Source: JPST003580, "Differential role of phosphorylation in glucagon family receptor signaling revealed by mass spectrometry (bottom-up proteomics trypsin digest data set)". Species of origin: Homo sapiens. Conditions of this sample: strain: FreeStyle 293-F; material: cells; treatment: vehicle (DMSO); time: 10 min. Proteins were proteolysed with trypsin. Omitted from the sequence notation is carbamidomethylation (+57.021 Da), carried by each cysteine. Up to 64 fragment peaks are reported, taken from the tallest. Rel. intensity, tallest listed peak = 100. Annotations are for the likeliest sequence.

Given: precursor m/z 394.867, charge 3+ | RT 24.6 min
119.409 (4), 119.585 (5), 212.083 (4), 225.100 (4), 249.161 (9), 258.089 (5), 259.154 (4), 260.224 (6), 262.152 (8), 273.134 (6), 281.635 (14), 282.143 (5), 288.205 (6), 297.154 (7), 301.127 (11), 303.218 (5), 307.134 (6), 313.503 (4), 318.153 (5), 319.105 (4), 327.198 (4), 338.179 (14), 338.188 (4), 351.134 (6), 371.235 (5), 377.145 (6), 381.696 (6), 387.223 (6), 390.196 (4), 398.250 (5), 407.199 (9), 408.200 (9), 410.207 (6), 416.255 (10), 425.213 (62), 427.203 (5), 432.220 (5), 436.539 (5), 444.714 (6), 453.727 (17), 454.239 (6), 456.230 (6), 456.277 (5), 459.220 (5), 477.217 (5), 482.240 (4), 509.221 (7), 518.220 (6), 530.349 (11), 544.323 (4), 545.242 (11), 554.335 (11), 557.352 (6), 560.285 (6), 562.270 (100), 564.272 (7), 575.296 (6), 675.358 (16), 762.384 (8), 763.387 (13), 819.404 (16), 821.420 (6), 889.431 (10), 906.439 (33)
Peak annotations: 262.152 y2 +SR, 425.213 y3 +Y, 562.270 y4 +H, 281.635 y4(2+), 675.358 y5 +I, 338.179 y5(2+), 762.384 y6 +S, 381.696 y6(2+), 819.404 y7 +G, 410.207 y7(2+), 906.439 y8 +S, 453.727 y8(2+), 407.199 y3-18, 545.242 y4-17, 444.714 y8-18(2+), 249.161 a2, 273.134 int. HY-28, 301.127 int. HY
Proposed sequence: YISGSIHYSR (99%)
Mods: none | Chemical formula: C53H79N15O16 | Cleavages seen: 7 of 9 | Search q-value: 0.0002 | Taxon: Homo sapiens | Precursor neutral mass: 1181.579 Da | Residues whose order the peaks leave open: Y1-I2, S9-R10